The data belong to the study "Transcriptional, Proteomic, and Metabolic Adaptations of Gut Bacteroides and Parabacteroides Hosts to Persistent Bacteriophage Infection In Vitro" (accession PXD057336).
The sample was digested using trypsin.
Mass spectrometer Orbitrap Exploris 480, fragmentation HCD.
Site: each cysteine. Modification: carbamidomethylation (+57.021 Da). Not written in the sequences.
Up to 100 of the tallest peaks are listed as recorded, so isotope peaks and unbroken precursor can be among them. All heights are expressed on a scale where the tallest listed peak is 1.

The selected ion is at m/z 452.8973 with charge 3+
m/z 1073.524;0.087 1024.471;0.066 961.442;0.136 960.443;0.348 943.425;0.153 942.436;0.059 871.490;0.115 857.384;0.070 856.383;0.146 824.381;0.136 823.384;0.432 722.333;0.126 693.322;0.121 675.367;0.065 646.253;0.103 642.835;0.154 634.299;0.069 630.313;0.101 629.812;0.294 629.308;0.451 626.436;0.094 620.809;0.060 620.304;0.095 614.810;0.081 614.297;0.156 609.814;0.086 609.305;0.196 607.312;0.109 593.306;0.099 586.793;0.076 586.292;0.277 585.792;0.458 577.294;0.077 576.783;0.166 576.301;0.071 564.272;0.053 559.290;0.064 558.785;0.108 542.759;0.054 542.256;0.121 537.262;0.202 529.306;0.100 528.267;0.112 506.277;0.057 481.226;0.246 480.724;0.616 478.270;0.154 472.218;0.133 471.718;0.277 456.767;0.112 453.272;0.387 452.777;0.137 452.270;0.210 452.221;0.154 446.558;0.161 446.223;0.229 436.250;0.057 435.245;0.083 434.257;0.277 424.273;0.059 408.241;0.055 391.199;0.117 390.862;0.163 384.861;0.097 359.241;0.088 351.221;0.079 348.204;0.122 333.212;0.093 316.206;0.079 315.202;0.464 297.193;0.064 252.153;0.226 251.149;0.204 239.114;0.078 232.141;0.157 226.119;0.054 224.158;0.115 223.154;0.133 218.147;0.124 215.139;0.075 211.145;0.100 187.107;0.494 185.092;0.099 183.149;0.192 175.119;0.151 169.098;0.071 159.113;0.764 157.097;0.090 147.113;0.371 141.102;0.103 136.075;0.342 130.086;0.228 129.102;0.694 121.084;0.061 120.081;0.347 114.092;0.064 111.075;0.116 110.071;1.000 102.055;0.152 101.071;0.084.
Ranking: {"VSPLHTDEYPAK": "very high, 99%"}
Precursor error: -1.5 ppm | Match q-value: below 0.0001 | Neutral mass: 1355.670 Da
Interpreted peaks:
* 110.071 = immonium H
* 159.113 = a2
* 129.102 = y1-H2O
* 480.724 = y8^2
* 187.107 = b2
* 315.202 = y3
* 585.792 = y10^2
* 629.308 = y11^2
* 823.384 = y7
* 147.113 = y1
* 960.443 = y8
* 136.075 = immonium Y
* 629.812 = y11^2 iso1
* 471.718 = y8-H2O^2
* 586.292 = y10^2 iso1
* 481.226 = y8^2 iso1
* 130.086 = y1-NH3
* 251.149 = int(LH)
* 537.262 = y9^2
* 183.149 = int(PL-CO)
* 576.783 = y10-H2O^2
* 390.862 = y10^3
* 478.270 = y4
* 102.055 = immonium E
* 961.442 = y8 iso1
* 824.381 = y7 iso1
* 472.218 = y8-H2O^2 iso1
* 223.154 = int(LH-CO)
* 722.333 = y6
* 218.147 = y2
* 348.204 = int(PLH)
* 693.322 = int(PLHTDE)
* 391.199 = y10^3 iso1
* 111.075 = immonium H iso1
* 607.312 = y5
* 630.313 = y11^2 iso2
* 211.145 = int(PL)
* 185.092 = int(SP)
* 620.304 = y11-H2O^2
* 157.097 = int(SP-CO)
* 1073.524 = y9
* 316.206 = y3 iso1
* 239.114 = int(HT)
* 586.793 = y10^2 iso2
* 169.098 = b2-H2O
* 1024.471 = b9-H2O
* 297.193 = y3-H2O
* 620.809 = y11-H2O^2 iso1
* 942.436 = y8-H2O